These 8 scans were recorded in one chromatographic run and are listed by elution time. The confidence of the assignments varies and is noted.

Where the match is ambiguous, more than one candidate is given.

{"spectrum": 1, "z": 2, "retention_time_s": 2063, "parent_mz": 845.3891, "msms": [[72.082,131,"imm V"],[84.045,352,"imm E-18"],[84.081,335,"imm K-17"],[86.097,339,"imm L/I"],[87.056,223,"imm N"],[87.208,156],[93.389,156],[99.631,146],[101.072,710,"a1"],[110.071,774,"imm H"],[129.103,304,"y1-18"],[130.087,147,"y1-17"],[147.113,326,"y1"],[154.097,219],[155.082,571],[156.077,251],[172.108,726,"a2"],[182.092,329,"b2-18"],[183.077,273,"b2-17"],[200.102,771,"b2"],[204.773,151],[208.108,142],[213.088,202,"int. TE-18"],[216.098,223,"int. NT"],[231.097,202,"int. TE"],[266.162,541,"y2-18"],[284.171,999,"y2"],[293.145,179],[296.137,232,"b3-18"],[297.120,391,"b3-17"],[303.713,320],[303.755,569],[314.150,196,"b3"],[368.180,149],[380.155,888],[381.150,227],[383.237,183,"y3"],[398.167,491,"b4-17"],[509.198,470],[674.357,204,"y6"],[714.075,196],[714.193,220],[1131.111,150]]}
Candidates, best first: {"QANTELEDDGSFVHK": "90%"}
Formula: C71H108N20O28; Bonds covered: 6 of 14; Protein match: DNA-directed RNA polymerase subunit beta (rpoB, A0A3F3HHE0); Location: 582-596; Organism: Fructobacillus tropaeoli; Precursor neutral mass: 1688.764 Da

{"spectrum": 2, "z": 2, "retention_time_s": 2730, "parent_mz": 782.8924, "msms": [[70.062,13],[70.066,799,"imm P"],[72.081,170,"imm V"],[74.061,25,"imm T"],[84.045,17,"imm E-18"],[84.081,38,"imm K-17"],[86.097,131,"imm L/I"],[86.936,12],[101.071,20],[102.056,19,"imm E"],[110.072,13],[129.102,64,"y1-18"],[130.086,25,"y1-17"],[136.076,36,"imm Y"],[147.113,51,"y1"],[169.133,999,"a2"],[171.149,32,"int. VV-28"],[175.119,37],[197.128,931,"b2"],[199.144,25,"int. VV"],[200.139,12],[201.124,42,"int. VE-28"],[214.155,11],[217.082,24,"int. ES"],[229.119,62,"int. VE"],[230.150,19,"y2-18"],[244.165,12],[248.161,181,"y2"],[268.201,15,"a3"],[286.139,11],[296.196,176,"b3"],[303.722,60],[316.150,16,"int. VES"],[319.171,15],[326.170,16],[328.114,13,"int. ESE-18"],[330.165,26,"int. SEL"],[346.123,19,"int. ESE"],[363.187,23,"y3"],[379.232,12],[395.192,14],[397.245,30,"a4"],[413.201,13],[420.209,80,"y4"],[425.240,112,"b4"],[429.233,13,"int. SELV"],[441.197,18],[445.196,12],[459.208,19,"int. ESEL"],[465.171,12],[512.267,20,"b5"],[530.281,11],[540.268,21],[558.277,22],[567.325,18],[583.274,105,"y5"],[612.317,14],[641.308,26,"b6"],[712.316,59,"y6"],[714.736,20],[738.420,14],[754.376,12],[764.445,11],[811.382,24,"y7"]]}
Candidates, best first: {"PVVESELVEYGDTK": "99%"}
Formula: C69H109N15O26; Bonds covered: 12 of 13; Protein match: Teichoic acid (WcaJ (R53137_KAKDMLNK_00471, A0ABN9YN45); Location: 134-147; Organism: Fructobacillus tropaeoli; Precursor neutral mass: 1563.770 Da

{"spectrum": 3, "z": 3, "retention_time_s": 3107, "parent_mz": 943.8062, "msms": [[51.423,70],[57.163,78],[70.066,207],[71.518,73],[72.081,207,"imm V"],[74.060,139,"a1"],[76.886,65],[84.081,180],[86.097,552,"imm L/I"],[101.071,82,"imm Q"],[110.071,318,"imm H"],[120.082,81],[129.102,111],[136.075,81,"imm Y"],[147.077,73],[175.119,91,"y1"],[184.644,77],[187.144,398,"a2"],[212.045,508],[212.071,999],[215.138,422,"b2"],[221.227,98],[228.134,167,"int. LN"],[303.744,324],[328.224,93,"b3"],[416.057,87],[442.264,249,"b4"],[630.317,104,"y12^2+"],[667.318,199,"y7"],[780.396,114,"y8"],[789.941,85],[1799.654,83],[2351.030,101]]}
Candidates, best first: {"TLLNIYHDQTGLEAHDQVIGGGTYGR isolated at M+1": "90%"}
Formula: C123H190N36O41; Bonds covered: 7 of 25; Protein match: Acetylornithine deacetylase/Succinyl-diaminopimelate desuccinylase or related deacylase (ArgE) (FTRO_0013150, A0A3F3H6M6); Location: 396-421; Organism: Fructobacillus tropaeoli; Precursor neutral mass: 2828.397 Da (M+1 peak)

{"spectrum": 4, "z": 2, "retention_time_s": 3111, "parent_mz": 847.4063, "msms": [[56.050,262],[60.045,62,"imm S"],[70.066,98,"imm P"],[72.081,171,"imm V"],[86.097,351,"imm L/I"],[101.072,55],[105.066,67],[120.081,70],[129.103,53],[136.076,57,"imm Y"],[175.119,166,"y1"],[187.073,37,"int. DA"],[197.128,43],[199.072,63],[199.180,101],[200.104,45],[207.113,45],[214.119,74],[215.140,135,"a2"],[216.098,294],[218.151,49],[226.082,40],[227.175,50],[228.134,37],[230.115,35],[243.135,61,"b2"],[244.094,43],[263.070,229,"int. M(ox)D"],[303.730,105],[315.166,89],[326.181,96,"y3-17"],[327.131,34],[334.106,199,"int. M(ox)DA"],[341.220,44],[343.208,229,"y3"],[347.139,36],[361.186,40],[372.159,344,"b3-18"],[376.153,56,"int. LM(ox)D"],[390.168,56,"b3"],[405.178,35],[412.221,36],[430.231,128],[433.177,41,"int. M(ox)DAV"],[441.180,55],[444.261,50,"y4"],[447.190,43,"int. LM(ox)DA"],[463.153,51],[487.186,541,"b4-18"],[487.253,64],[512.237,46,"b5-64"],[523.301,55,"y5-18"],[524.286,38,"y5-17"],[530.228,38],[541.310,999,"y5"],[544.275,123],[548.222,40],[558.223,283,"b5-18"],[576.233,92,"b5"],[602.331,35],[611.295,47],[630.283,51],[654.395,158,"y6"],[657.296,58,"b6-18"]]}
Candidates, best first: {"ELM(ox)DAVDSYIPTPAR": "99%"}
Formula: C73H116N18O26S; Bonds covered: 8 of 14; Protein match: Elongation factor Tu (tuf, A0A3F3H228); Location: 191-205; Organism: Fructobacillus tropaeoli; Precursor neutral mass: 1692.798 Da

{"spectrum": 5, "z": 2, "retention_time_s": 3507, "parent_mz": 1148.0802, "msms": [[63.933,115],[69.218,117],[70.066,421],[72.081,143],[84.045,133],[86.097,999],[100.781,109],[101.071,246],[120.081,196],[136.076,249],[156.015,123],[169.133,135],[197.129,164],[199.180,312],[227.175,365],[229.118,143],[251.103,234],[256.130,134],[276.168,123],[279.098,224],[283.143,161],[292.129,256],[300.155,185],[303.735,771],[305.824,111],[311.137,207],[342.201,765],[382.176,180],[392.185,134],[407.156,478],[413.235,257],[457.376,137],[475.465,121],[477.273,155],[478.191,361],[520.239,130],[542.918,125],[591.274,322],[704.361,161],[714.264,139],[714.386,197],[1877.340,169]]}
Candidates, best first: no peptide assigned
Precursor neutral mass: 2294.146 Da

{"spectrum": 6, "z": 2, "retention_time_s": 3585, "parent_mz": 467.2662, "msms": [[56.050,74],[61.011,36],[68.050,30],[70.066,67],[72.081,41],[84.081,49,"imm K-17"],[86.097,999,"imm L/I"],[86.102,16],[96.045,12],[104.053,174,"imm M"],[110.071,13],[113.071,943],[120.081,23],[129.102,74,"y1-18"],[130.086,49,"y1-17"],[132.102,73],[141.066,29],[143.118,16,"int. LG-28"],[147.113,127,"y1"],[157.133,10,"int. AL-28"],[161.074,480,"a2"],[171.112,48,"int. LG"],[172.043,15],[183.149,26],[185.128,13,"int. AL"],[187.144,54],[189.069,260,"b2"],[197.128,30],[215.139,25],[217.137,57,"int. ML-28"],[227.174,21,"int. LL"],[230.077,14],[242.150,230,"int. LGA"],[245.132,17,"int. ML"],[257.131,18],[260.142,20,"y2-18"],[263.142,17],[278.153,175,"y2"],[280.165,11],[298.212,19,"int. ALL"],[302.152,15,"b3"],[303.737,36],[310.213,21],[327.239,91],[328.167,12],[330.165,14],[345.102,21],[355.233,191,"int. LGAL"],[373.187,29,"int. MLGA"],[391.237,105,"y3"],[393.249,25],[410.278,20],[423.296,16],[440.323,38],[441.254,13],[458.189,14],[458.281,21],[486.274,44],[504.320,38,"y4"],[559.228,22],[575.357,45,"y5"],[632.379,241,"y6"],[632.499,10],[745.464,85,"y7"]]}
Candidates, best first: {"GMLGALLMK": "99%"}
Formula: C41H76N10O10S2; Bonds covered: 7 of 8; Protein match: Phosphate acyltransferase (plsX, A0A3F3HE58); Location: 259-267; Organism: Fructobacillus tropaeoli; Precursor neutral mass: 932.518 Da

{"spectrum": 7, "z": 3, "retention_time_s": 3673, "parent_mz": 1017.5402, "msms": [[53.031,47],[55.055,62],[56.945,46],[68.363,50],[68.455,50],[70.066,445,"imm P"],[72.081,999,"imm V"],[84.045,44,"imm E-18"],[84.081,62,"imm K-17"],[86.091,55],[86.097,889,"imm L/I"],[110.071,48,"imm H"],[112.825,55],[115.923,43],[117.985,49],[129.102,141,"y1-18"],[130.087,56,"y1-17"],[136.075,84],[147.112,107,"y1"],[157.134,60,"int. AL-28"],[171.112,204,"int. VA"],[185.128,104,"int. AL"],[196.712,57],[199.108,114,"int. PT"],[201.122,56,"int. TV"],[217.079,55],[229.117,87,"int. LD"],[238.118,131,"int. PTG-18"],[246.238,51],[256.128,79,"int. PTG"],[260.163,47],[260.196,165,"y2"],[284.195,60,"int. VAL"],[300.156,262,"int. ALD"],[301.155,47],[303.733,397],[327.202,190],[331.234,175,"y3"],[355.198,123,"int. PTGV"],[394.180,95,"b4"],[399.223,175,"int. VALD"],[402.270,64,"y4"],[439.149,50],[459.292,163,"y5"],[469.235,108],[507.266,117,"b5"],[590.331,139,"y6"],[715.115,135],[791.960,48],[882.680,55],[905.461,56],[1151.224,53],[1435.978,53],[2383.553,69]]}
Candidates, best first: {"AANHIESTVVALDLPTGVNGTTGQIMGAALK isolated at M+1": "85%"}
Formula: C131H221N37O44S; Bonds covered: 8 of 30; Protein match: NAD(P)H-hydrate epimerase (nnrE, A0A3F3HGE1); Location: 141-171; Organism: Fructobacillus tropaeoli; Precursor neutral mass: 3049.599 Da (M+1 peak)

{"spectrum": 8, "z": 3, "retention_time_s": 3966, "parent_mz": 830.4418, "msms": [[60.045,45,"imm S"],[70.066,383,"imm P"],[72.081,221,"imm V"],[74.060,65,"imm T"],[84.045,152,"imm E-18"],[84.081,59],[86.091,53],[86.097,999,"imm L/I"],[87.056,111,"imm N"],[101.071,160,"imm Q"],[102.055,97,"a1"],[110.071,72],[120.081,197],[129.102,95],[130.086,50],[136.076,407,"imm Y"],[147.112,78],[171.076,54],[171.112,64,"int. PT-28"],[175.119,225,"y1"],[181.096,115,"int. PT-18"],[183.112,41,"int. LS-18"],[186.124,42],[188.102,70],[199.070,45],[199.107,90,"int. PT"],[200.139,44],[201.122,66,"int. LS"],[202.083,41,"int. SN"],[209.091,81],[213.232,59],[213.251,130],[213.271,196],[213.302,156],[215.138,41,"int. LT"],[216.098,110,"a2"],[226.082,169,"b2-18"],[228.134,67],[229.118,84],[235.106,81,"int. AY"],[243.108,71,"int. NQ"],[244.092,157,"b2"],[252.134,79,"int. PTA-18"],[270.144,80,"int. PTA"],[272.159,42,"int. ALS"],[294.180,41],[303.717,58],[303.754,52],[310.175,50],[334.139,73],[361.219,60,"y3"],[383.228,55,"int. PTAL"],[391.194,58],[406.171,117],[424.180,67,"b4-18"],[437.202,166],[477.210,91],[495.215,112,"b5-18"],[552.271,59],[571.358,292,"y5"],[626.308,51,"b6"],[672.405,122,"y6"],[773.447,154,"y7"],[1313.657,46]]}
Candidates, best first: {"ENPTALSLAYAASNQALTTPLSVR isolated at M+1": "90%"}
Formula: C108H178N30O37; Bonds covered: 7 of 23; Precursor neutral mass: 2488.304 Da (M+1 peak)

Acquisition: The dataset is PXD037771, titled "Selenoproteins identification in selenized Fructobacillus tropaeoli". Organism: Fructobacillus tropaeoli. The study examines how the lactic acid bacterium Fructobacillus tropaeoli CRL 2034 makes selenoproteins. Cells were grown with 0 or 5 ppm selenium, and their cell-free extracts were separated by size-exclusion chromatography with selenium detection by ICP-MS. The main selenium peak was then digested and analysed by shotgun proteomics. The sample: strain: CRL 2034; material: cell-free extract; medium: MRSf; time: 24 h growth; extract: size-exclusion chromatography selenium peak fraction, trypsin digest. Peptides were generated by digestion with trypsin. The peptide ions were fragmented by HCD; the mass spectrometer was Q Exactive HF.